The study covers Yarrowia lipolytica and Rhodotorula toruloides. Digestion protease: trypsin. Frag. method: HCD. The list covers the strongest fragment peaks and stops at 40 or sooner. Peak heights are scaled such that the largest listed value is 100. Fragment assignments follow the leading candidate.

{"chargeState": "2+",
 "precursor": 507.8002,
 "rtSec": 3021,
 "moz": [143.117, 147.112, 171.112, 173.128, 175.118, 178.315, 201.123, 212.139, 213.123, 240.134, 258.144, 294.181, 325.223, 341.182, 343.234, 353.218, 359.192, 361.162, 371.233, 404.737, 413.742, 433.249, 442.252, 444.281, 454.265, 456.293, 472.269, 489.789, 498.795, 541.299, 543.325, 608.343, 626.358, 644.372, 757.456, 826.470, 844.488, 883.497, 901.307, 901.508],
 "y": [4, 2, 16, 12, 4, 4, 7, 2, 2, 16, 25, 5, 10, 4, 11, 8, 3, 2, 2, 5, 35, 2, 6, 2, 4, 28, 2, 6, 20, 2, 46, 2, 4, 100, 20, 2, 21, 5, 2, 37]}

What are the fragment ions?
- 143.117: a2
- 171.112: b2
- 173.128: internal SL-CO
- 175.118: y1
- 201.123: internal SL
- 240.134: b3-H2O
- 258.144: b3
- 343.234: a4
- 353.218: b4-H2O
- 359.192: internal GSLT
- 371.233: b4
- 413.742: y8-H2O(2+)
- 442.252: y9-H2O(2+)
- 454.265: b5-H2O
- 456.293: y4
- 498.795: precursor-H2O(2+)
- 541.299: b6-H2O
- 543.325: y5
- 626.358: y6-H2O
- 644.372: y6
- 757.456: y7
- 826.470: y8-H2O
- 844.488: y8
- 883.497: y9-H2O
- 901.508: y9

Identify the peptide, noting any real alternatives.
1. LGSLTSPLAR - high

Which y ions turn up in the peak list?
y1, y4, y5, y6, y7, y8 and y9.

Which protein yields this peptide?
RHTO0S03e11254g1_1 (RHTO0S_03e11254g, A0A061ALZ0, Rhodotorula toruloides), residues 666 to 675 (not unique: other genes encoding it, 3).

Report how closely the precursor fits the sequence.
The expected m/z is 507.8007, making the error -1.1 ppm.